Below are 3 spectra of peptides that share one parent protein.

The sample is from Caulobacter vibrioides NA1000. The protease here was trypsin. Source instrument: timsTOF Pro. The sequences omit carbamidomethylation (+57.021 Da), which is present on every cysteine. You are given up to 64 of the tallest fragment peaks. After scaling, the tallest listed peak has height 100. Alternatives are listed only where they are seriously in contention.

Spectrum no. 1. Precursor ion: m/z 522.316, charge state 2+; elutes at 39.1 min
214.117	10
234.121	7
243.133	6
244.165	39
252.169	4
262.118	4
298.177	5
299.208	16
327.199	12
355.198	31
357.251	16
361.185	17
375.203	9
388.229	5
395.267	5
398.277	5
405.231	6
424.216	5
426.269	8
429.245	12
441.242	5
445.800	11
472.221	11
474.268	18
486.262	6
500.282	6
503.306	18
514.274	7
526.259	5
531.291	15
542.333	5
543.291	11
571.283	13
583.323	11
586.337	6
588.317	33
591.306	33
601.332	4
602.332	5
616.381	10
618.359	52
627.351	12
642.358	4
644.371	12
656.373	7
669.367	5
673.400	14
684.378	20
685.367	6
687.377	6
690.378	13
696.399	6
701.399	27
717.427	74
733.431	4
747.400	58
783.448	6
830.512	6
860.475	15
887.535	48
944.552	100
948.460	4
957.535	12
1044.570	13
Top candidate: VGGLVNFIPK (prob. 99%)
Ions assigned:
m/z 214.117: b3
m/z 244.165: y2
m/z 299.208: a4
m/z 327.199: b4
m/z 357.251: y3
m/z 361.185: VNF internal
m/z 375.203: NFI internal
m/z 398.277: a5
m/z 426.269: b5
m/z 474.268: LVNF internal
m/z 601.332: y5-17
m/z 618.359: y5
m/z 669.367: b7-18
m/z 687.377: b7
m/z 717.427: y6
m/z 830.512: y7
m/z 887.535: y8
m/z 944.552: y9

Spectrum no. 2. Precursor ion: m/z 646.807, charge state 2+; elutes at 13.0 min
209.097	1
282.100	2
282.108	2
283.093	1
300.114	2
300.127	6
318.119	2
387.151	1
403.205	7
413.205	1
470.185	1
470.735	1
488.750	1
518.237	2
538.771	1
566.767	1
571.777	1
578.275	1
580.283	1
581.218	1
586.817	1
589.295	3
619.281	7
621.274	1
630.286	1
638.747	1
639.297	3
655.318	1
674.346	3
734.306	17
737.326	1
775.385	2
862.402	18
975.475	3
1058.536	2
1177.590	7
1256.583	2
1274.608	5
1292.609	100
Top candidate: DTTLKDTDGNGR (prob. 99%)
Ions assigned:
m/z 300.114: b3-18
m/z 403.205: y4
m/z 413.205: b4-18
m/z 518.237: y5
m/z 538.771: y10^2
m/z 580.283: y11-18^2
m/z 589.295: y11^2
m/z 619.281: y6
m/z 674.346: b6
m/z 734.306: y7
m/z 775.385: b7
m/z 862.402: y8
m/z 975.475: y9
m/z 1058.536: y10-18
m/z 1177.590: y11
m/z 1292.609: parent

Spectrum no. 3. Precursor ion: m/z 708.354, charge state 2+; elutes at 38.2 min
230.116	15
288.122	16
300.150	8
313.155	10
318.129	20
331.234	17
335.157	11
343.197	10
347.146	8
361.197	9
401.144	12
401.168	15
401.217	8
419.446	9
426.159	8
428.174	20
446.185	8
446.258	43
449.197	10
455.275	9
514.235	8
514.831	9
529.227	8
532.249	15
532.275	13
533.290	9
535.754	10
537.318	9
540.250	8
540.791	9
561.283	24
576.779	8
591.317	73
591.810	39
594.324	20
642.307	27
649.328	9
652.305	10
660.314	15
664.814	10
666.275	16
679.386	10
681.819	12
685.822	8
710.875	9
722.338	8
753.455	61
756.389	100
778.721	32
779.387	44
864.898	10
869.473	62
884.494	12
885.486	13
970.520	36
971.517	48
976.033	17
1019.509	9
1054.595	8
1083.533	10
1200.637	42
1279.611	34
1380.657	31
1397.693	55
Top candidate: TDTQTLYFDLAK (prob. 99%)
Ions assigned:
m/z 318.129: b3
m/z 331.234: y3
m/z 343.197: QTL internal
m/z 428.174: b4-18
m/z 446.185: b4
m/z 446.258: y4
m/z 529.227: b5-18
m/z 540.791: y9-18^2
m/z 591.317: y10-18^2
m/z 591.810: y10-17^2
m/z 642.307: b6-18
m/z 660.314: b6
m/z 756.389: y6
m/z 869.473: y7
m/z 970.520: y8

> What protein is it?
TonB dependent receptor (CCNA_02743, A0A0H3C9W4).

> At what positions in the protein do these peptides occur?
VGGLVNFIPK (159-168), DTTLKDTDGNGR (286-297), TDTQTLYFDLAK (352-363).

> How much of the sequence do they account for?
Coverage 4% (34/802 residues).